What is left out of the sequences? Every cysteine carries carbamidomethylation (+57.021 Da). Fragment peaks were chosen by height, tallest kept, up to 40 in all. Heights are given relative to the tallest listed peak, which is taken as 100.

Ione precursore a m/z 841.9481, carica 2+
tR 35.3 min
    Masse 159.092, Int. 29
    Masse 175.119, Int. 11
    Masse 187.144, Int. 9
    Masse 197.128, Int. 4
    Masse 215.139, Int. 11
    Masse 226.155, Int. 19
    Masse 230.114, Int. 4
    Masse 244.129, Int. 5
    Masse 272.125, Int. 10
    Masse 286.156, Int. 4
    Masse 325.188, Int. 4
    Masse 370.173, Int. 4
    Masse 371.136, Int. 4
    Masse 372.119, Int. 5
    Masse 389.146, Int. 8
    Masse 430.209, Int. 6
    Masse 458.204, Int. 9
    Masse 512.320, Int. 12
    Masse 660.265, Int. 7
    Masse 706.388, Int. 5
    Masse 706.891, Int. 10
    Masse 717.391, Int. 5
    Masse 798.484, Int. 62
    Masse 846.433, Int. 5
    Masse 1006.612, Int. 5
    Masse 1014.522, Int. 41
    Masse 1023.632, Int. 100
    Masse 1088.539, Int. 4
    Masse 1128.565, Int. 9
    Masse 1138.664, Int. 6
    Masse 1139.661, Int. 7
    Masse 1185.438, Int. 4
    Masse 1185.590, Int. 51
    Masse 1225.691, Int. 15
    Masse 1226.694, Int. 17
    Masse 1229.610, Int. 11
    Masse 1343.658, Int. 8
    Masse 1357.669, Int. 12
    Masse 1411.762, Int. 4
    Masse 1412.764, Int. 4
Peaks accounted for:
mz,ion
175.12,y1
798.48,y7
1023.63,y9
512.32,y9++
1138.66,y10
1225.69,y11
1411.76,y12
706.39,y12++
272.13,b3
458.20,b4
660.27,b6
1006.61,y9-NH3
244.13,a3
430.21,a4
197.13,internal PV
226.16,internal PK
286.16,internal VW
325.19,internal PVQ
371.14,internal WSD-H2O
389.15,internal WSD
159.09,immonium W
1139.66,y10 isotope
1226.69,y11 isotope
1412.76,y12 isotope
Proposed peptide: N[Deamidated]GVWSDPKPVQLSVR
Match confidence: 85%
Modifications: deamidation on N1
Elemental formula: C75H119N21O23
Error: +1.7 ppm
Bonds covered: 6 of 14
From protein: Hypothetical lipoprotein (Fjoh_3948, A5FCW7)
Location: 136-150
Species: Flavobacterium johnsoniae

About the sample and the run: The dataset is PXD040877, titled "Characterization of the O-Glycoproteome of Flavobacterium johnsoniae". Organism(s): Flavobacterium johnsoniae UW101. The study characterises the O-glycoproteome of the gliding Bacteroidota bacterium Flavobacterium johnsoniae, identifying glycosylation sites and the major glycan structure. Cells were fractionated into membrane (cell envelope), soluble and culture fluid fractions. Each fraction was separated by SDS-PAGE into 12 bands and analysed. Sample conditions: strain: UW101; extract: SDS-PAGE gel bands, trypsin digest. The sample was digested using trypsin. What were the spectra measured on? Orbitrap Fusion Lumos.